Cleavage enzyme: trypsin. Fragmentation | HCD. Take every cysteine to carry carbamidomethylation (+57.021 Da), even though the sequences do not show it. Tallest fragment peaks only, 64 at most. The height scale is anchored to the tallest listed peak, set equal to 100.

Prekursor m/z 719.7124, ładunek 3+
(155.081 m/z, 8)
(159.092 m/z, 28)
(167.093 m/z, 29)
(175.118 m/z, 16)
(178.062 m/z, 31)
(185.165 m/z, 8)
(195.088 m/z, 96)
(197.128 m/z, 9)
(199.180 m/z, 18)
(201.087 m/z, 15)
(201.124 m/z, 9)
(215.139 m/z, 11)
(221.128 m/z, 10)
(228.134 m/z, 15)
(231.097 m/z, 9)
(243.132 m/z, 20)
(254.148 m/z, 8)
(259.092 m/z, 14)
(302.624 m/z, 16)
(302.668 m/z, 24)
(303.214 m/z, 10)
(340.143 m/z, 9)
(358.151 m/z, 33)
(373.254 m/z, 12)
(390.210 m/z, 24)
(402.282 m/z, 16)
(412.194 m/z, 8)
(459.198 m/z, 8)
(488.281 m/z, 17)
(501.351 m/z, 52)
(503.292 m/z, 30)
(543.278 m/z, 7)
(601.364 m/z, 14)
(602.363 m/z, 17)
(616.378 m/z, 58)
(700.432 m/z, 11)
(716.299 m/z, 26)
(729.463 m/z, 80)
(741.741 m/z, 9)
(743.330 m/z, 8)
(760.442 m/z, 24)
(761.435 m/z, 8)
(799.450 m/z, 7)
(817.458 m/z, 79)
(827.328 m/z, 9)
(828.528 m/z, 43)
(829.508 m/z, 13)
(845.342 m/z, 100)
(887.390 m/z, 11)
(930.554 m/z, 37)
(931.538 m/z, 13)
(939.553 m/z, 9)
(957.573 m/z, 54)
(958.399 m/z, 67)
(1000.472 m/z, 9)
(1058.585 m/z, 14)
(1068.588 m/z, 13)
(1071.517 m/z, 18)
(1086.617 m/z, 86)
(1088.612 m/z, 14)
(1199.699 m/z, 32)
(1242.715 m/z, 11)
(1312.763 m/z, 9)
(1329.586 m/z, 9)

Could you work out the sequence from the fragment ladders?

The precursor ion at m/z 719.7124 carries charge 3+, so its neutral mass is 2156.115 Da.

y series | from C-terminus | start H2O + H+ (19.018):
y2 303.214: +284.196 = a mass that would fit K + R
y3 402.282: +99.068 = V
y4 501.351: +99.069 = V
y5 616.378: +115.027 = D
y6 729.463: +113.085 = L/I
y7 828.528: +99.065 = V
y8 957.573: +129.045 = E
y9 1086.617: +129.044 = E
y10 1199.699: +113.082 = L/I
From the last y ion to the intact peptide (MH+): 957.42 = residues left unassigned

The b-ion series, read from the N-terminus, with a start of 1.007 (one proton):
b2 195.088: +194.081 = a mass that would fit G + H
b3 358.151: +163.063 = Y
b4 459.198: +101.047 = T
b? 716.299: +257.101 = a mass that would fit A + W, or C(+57.02) + P, or E + Q
b? 845.342: +129.043 = E
b? 1071.517: +226.175 = perhaps L/I + L/I
b? 1329.586: +258.069 = perhaps E + E

b 845.342 plus y 1199.699 differs from the neutral mass plus two protons by 113.09 = L/I

What the steps support is [194.081]YT[257.101]ELLEEVLDVV[284.196]; they leave the rest open. L stands for leucine or isoleucine, which have the same mass.

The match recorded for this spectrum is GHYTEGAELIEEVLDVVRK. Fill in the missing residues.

The gap of 194.081 is GH, calculated 194.080.
The gap of 257.101 is EGA, calculated 257.101.
The gap of 284.196 is RK, calculated 284.196.
Peptide mass: 2156.111 Da (calculated).

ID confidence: 0.99
Fragment ions: 167.093 = a2; 195.088 = b2; 215.139 = int EL-CO; 231.097 = int TE; 243.132 = int EL; 259.092 = int EE; 303.214 = y2; 340.143 = b3-H2O; 358.151 = b3; 402.282 = y3; 459.198 = b4; 501.351 = y4; 616.378 = y5; 716.299 = b7; 729.463 = y6; 827.328 = b8-H2O; 828.528 = y7; 845.342 = b8; 939.553 = y8-H2O; 957.573 = y8; 1071.517 = b10; 1086.617 = y9; 1199.699 = y10; 1329.586 = b12
Likely also present: EAAWADVSGIVQLGGTVIGSAR (3+), giving 175.118 = y1; 201.087 = b2; 390.210 = y4; 503.292 = y5; 602.363 = y6; 817.458 = y9; 887.390 = b9; 1000.472 = b10